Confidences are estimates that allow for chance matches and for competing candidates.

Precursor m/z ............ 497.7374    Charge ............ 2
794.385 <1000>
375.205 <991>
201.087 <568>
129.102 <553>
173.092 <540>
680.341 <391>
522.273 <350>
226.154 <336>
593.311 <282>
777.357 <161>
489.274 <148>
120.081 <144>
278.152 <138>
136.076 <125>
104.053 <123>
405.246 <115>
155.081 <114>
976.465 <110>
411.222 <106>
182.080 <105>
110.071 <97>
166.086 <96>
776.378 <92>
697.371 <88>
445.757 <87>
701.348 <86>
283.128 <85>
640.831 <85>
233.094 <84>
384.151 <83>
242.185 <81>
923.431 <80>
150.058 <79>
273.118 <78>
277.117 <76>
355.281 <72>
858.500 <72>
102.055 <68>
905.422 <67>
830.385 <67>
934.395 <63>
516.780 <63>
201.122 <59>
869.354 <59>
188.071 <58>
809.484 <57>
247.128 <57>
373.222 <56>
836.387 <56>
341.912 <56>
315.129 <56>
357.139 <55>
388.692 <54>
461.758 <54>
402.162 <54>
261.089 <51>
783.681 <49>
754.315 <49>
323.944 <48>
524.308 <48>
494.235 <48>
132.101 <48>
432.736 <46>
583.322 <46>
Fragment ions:
y1 +M	150.058
y2 +K	278.152
y3 +P	375.205
y4 +F	522.273
y5 +A	593.311
y6 +S	680.341
y7 +N	794.385
y8 +E	923.431
b2 +AE	201.087
b3 +N	315.129
b4 +S	402.162
y7-H2O	776.378
y7-NH3	777.357
y7-H2O(2+)	388.692
y8-H2O	905.422
b4-H2O	384.151
a2	173.092
PK internal	226.154
NSA internal	273.118
FPK internal	373.222
imm. E	102.055
imm. M	104.053
imm. F	120.081
Proposed peptide: AENSAFPKM
Match probability: 0.99
PTMs: none; Chemical formula: C43H67N11O14S; Calculated monoisotopic mass: 993.4590 Da; Matched intensity: 62%; Source protein: Ligand-dependent corepressor (LCOR, Q96JN0); Location: 225-233; Protein's organism: Homo sapiens; Precursor neutral mass: 993.460 Da

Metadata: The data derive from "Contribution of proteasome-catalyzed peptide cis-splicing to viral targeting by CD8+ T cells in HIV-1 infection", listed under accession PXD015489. The material is from Homo sapiens. Conditions of this sample: strain: C8166; material: T cell line cells; treatment: HIV-1 IIIB infection; extract: HLA class I-bound peptides (W6/32 immunoprecipitation). No protease was added before measurement. Acquisition instrument: Orbitrap Fusion Lumos.